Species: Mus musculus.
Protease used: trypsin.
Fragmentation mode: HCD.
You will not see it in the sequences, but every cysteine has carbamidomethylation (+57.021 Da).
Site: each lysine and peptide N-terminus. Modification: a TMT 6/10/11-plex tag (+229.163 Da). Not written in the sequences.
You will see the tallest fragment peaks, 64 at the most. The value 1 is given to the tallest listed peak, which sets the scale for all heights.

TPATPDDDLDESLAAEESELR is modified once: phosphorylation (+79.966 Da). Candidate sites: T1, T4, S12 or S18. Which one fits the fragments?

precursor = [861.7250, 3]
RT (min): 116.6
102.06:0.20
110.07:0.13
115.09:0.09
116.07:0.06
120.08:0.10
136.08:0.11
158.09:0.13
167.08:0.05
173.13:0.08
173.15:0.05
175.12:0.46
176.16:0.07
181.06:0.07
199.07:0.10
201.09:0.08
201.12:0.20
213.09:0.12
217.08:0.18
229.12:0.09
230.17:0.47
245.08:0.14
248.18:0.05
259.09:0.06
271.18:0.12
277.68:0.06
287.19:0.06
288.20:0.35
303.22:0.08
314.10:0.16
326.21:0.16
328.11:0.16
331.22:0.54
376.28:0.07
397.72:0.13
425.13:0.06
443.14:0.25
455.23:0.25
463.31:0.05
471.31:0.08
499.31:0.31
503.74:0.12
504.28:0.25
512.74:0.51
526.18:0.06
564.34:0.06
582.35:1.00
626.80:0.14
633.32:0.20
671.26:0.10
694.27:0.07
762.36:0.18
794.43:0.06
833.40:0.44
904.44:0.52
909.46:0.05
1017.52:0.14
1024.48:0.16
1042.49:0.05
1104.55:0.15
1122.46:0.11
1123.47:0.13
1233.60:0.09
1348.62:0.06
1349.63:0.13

Site: T4. Peptide: TPAT[Phospho]PDDDLDESLAAEESELR. Modification at T4 explains b1 at 331.22 and b3 at 499.31; modification at T1 does not. Compatible with y10 at 1104.55, b8 at 1122.46 and y11 at 1233.60: T4. Not compatible: S12. It is T4, and not S18, that fits y4 at 504.28, y7 at 833.40 and y8 at 904.44.

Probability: 99%
Fragment matches: 175.12 -> y1 | 288.20 -> y2 | 504.28 -> y4 | 633.32 -> y5 | 762.36 -> y6 | 833.40 -> y7 | 904.44 -> y8 | 1017.52 -> y9 | 1104.55 -> y10 | 1233.60 -> y11 | 1348.62 -> y12 | 331.22 -> b1 | 499.31 -> b3 | 1122.46 -> b8 | 158.09 -> y1-NH3 | 271.18 -> y2-NH3 | 582.35 -> b4-H3PO4 | 794.43 -> b6-H3PO4 | 909.46 -> b7-H3PO4 | 1024.48 -> b8-H3PO4 | 303.22 -> a1 | 471.31 -> a3 | 173.13 -> int(SL-CO) | 199.07 -> int(ES-H2O) | 201.09 -> int(AE) | 201.12 -> int(SL) | 213.09 -> int(PD) | 217.08 -> int(ES) | 229.12 -> int(DL) | 245.08 -> int(DE) | 259.09 -> int(EE) | 328.11 -> int(PDD) | 443.14 -> int(PDDD) | 671.26 -> int(PDDDLD) | 102.06 -> E immonium | 230.17 -> whole tag | 1123.47 -> b8 iso1